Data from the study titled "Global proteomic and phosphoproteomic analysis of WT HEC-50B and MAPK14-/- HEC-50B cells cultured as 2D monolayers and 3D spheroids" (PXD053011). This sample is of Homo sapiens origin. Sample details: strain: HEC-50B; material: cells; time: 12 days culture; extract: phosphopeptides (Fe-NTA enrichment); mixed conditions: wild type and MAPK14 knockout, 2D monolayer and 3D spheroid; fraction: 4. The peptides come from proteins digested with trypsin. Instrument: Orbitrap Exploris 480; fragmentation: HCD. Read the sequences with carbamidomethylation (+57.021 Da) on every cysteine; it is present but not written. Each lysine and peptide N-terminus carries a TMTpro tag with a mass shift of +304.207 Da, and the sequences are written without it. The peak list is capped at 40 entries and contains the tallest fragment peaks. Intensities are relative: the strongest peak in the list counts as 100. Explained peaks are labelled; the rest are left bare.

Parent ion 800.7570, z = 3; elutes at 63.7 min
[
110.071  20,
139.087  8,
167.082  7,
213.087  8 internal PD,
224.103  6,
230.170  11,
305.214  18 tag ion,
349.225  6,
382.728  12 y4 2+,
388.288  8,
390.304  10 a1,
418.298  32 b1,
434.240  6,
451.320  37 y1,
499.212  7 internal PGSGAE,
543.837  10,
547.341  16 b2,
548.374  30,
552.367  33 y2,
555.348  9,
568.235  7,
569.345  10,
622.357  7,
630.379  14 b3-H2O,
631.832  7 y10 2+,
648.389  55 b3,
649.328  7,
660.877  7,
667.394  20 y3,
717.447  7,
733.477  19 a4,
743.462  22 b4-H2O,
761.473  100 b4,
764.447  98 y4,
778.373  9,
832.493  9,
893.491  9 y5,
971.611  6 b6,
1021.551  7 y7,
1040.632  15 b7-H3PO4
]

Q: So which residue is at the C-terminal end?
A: K (lysine).

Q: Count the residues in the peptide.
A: It has 17 residues.

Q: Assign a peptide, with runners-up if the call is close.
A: LETLPLS(ph)PGSGAEPDTK
Probability correct: 99%

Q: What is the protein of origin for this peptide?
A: Hepatocyte nuclear factor 1-beta (HNF1B, P35680), residues 43 to 59.

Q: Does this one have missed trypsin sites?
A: No.

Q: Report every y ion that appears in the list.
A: y1, y2, y3, y4, y5, y7 and y10.